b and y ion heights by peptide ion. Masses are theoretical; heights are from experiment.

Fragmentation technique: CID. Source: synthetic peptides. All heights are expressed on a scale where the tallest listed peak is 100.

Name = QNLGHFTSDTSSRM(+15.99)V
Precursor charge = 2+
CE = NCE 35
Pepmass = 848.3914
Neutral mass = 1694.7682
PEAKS
243.109 (4) b2, 356.193 (4) b3, 399.698 (1) b7(2+), 406.184 (1) y7(2+), 413.214 (5) b4, 421.223 (7) y3, 443.214 (1) b8(2+), 500.728 (3) b9(2+), 508.255 (10) y4, 550.273 (16) b5
551.252 (1) b10(2+), 573.758 (3) y10(2+), 595.287 (15) y5, 638.284 (12) b12(2+), 642.288 (16) y11(2+), 670.799 (17) y12(2+), 696.334 (100) y6, 697.342 (29) b6, 716.334 (6) b13(2+), 727.341 (24) y13(2+)
784.362 (16) y14(2+), 789.852 (34) b14(2+), 798.389 (51) b7, 811.361 (8) y7, 885.421 (7) b8, 898.393 (35) y8, 999.441 (69) y9, 1000.448 (35) b9, 1101.496 (3) b10, 1146.510 (75) y10
1188.528 (7) b11, 1275.560 (1) b12, 1283.568 (19) y11, 1340.590 (28) y12, 1453.674 (11) y13

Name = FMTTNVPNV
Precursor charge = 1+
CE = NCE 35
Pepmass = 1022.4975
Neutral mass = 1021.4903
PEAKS
329.182 (6) y3, 380.164 (1) b3, 428.250 (4) y4, 481.212 (1) b4, 542.293 (3) y5, 595.254 (2) b5, 643.341 (2) y6, 694.323 (100) b6, 744.389 (4) y7, 791.376 (2) b7
875.429 (1) y8, 905.419 (5) b8

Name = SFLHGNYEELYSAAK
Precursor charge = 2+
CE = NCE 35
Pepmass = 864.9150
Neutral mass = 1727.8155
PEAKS
289.187 (1) y3, 348.192 (1) b3, 376.219 (6) y4, 391.208 (1) y7(2+), 410.193 (1) b7(2+), 455.729 (1) y8(2+), 485.251 (13) b4, 537.261 (1) y9(2+), 539.235 (8) b9(2+), 539.282 (8) y5
542.272 (5) b5, 594.283 (1) y10(2+), 595.777 (1) b10(2+), 622.793 (1) y11(2+), 652.366 (9) y6, 656.315 (5) b6, 677.309 (1) b11(2+), 691.323 (97) y12(2+), 720.825 (2) b12(2+), 747.865 (34) y13(2+)
756.344 (1) b13(2+), 781.409 (8) y7, 791.862 (2) b14(2+), 819.378 (8) b7, 821.399 (4) y14(2+), 910.452 (13) y8, 948.421 (6) b8, 1073.515 (15) y9, 1077.464 (10) b9, 1187.558 (20) y10
1190.548 (13) b10, 1244.579 (100) y11, 1353.611 (12) b11, 1381.638 (20) y12, 1440.643 (4) b12, 1494.722 (3) y13, 1511.680 (5) b13, 1582.717 (8) b14

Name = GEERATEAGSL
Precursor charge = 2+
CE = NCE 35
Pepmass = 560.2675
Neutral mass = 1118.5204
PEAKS
187.071 (1) b2, 219.134 (15) y2, 276.155 (10) y3, 316.114 (1) b3, 322.654 (1) b6(2+), 347.193 (16) y4, 387.175 (1) b7(2+), 422.693 (2) b8(2+), 451.204 (7) b9(2+), 467.235 (4) y9(2+)
472.215 (16) b4, 476.235 (26) y5, 494.720 (100) b10(2+), 531.757 (1) y10(2+), 543.252 (8) b5, 577.283 (5) y6, 644.300 (18) b6, 648.320 (3) y7, 773.342 (49) b7, 804.421 (2) y8
844.380 (44) b8, 901.401 (30) b9, 933.464 (3) y9, 988.433 (13) b10, 1062.506 (1) y10

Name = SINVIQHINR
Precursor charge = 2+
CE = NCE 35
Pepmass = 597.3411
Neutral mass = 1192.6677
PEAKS
175.119 (3) y1, 201.123 (5) b2, 289.162 (17) y2, 315.166 (36) b3, 334.185 (1) y5(2+), 390.727 (6) y6(2+), 396.722 (10) b7(2+), 402.246 (16) y3, 414.235 (41) b4, 440.262 (8) y7(2+)
453.264 (4) b8(2+), 497.283 (100) y8(2+), 510.285 (10) b9(2+), 527.319 (16) b5, 539.305 (54) y4, 553.825 (8) y9(2+), 655.377 (3) b6, 667.363 (82) y5, 780.448 (88) y6, 792.436 (10) b7
879.516 (18) y7, 905.520 (18) b8, 993.559 (23) y8, 1019.563 (11) b9

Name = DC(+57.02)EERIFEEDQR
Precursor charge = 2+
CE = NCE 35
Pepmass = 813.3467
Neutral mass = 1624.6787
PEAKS
276.065 (1) b2, 303.178 (68) y2, 402.171 (1) b6(2+), 405.107 (1) b3, 412.183 (1) y6(2+), 418.204 (3) y3, 534.150 (1) b4, 540.227 (1) b8(2+), 547.247 (16) y4, 611.297 (13) y9(2+)
662.262 (1) b10(2+), 675.818 (2) y10(2+), 676.290 (3) y5, 690.251 (4) b5, 726.291 (1) b11(2+), 755.833 (88) y11(2+), 803.335 (3) b6, 823.358 (4) y6, 936.442 (5) y7, 950.404 (3) b7
1079.446 (13) b8, 1092.543 (1) y8, 1208.489 (25) b9, 1221.586 (1) y9, 1323.516 (100) b10, 1451.574 (3) b11

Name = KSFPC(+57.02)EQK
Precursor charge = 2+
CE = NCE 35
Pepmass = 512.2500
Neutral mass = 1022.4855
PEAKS
147.113 (2) y1, 216.134 (6) b2, 230.631 (1) b4(2+), 275.171 (15) y2, 282.626 (1) y4(2+), 310.647 (3) b5(2+), 331.152 (3) y5(2+), 363.203 (13) b3, 375.168 (3) b6(2+), 404.214 (9) y3
404.687 (9) y6(2+), 439.197 (4) b7(2+), 448.203 (14) y7(2+), 460.255 (4) b4, 564.245 (2) y4, 620.286 (5) b5, 661.297 (60) y5, 749.329 (38) b6, 808.366 (34) y6, 877.387 (16) b7
895.398 (100) y7

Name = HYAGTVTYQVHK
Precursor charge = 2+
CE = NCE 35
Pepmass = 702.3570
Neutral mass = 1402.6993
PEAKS
284.172 (10) y2, 301.130 (55) b2, 372.167 (10) b3, 383.240 (4) y3, 429.188 (3) b4, 447.211 (9) b8(2+), 488.267 (6) y8(2+), 511.241 (33) b9(2+), 511.299 (33) y4, 516.777 (4) y9(2+)
530.236 (5) b5, 552.296 (3) y10(2+), 560.775 (4) b10(2+), 629.304 (42) b6, 633.828 (25) y11(2+), 674.362 (34) y5, 730.352 (7) b7, 775.410 (14) y6, 874.478 (21) y7, 893.415 (25) b8
975.526 (15) y8, 1021.474 (10) b9, 1032.547 (24) y9, 1103.584 (100) y10, 1120.542 (40) b10, 1257.601 (34) b11, 1266.648 (17) y11

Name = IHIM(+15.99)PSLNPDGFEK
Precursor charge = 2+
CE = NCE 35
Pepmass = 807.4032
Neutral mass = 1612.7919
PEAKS
251.150 (20) b2, 276.155 (2) y2, 364.234 (27) b3, 404.723 (1) b7(2+), 423.224 (1) y3, 460.230 (1) y8(2+), 461.744 (1) b8(2+), 480.245 (21) y4, 510.271 (1) b9(2+), 511.270 (27) b4
552.272 (2) y10(2+), 595.272 (2) y5, 596.295 (2) b11(2+), 608.323 (1) b5, 625.790 (2) y11(2+), 669.829 (1) b12(2+), 682.332 (5) y12(2+), 692.325 (21) y6, 695.354 (2) b6, 734.350 (2) b13(2+)
750.861 (40) y13(2+), 808.439 (1) b7, 919.452 (3) y8, 922.482 (17) b8, 1006.484 (4) y9, 1019.534 (1) b9, 1103.537 (100) y10, 1134.561 (17) b10, 1191.583 (2) b11, 1250.572 (39) y11
1338.651 (4) b12, 1363.656 (51) y12, 1467.694 (5) b13

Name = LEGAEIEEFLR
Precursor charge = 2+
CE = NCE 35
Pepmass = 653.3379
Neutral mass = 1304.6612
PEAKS
243.134 (7) b2, 288.203 (7) y2, 300.155 (1) b3, 347.182 (1) y5(2+), 371.193 (2) b4, 403.724 (1) y6(2+), 435.271 (2) y3, 468.245 (1) y7(2+), 500.235 (30) b5, 532.275 (4) y9(2+)
596.796 (11) y10(2+), 693.357 (2) y5, 742.362 (7) b7, 806.441 (100) y6, 871.404 (10) b8, 935.483 (8) y7, 1006.520 (2) y8, 1018.473 (4) b9, 1063.542 (11) y9, 1131.557 (21) b10

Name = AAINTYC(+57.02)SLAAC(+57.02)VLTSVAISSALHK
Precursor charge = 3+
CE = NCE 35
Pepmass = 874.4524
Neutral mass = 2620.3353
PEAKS
256.166 (1) b3, 278.166 (1) y5(2+), 284.172 (1) y2, 370.208 (2) b4, 378.224 (1) y7(2+), 397.256 (1) y3, 463.277 (1) y9(2+), 468.293 (2) y4, 471.256 (3) b5, 506.793 (1) y10(2+)
555.325 (3) y5, 557.317 (3) y11(2+), 613.859 (3) y12(2+), 634.320 (5) b6, 642.357 (8) y6, 663.393 (6) y13(2+), 743.408 (18) y14(2+), 755.441 (6) y7, 778.927 (31) y15(2+), 794.350 (3) b7
814.445 (36) y16(2+), 826.478 (12) y8, 881.382 (1) b8, 914.503 (32) y18(2+), 925.547 (5) y9, 994.519 (100) y19(2+), 1012.579 (6) y10, 1065.503 (4) b10, 1076.050 (74) y20(2+), 1113.626 (6) y11
1136.541 (2) b11, 1183.596 (58) y22(2+), 1226.710 (6) y12, 1238.122 (2) b24(2+), 1240.138 (4) y23(2+), 1275.656 (1) y24(2+), 1296.571 (2) b12, 1325.779 (1) y13, 1395.640 (2) b13, 1485.809 (1) y14
1508.724 (1) b14, 1556.846 (1) y15, 1609.771 (1) b15, 1627.884 (1) y16, 1795.872 (1) b17

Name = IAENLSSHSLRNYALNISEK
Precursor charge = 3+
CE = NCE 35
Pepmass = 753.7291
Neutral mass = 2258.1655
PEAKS
276.155 (1) y2, 314.171 (3) b3, 352.203 (1) y6(2+), 363.187 (4) y3, 428.214 (8) b4, 469.253 (1) y8(2+), 470.230 (1) b9(2+), 476.271 (2) y4, 526.275 (1) y9(2+), 541.298 (6) b5
590.314 (5) y5, 604.325 (9) y10(2+), 604.823 (9) b11(2+), 628.330 (2) b6, 660.867 (7) y11(2+), 661.844 (10) b12(2+), 703.398 (7) y6, 704.383 (27) y12(2+), 715.362 (1) b7, 743.376 (6) b13(2+)
772.913 (7) y13(2+), 774.436 (8) y7, 778.894 (11) b14(2+), 816.429 (28) y14(2+), 835.436 (6) b15(2+), 852.421 (8) b8, 859.945 (100) y15(2+), 892.458 (14) b16(2+), 916.487 (31) y16(2+), 937.499 (3) y8
939.453 (4) b9, 949.000 (6) b17(2+), 973.508 (52) y17(2+), 992.516 (7) b18(2+), 1051.542 (4) y9, 1052.537 (2) b10, 1073.548 (29) y19(2+), 1207.643 (1) y10, 1208.638 (1) b11, 1320.727 (1) y11
1322.681 (1) b12, 1407.759 (1) y12, 1485.745 (1) b13, 1556.782 (1) b14, 1669.866 (1) b15

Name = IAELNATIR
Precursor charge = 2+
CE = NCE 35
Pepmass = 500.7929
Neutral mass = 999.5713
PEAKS
175.119 (6) y1, 185.128 (29) b2, 287.669 (1) y5(2+), 288.203 (12) y2, 314.171 (30) b3, 344.211 (1) y6(2+), 389.251 (32) y3, 408.732 (14) y7(2+), 427.255 (22) b4, 444.251 (8) y8(2+)
460.288 (25) y4, 541.298 (8) b5, 574.331 (66) y5, 612.335 (6) b6, 687.415 (51) y6, 713.383 (3) b7, 816.457 (100) y7, 826.467 (3) b8, 887.495 (23) y8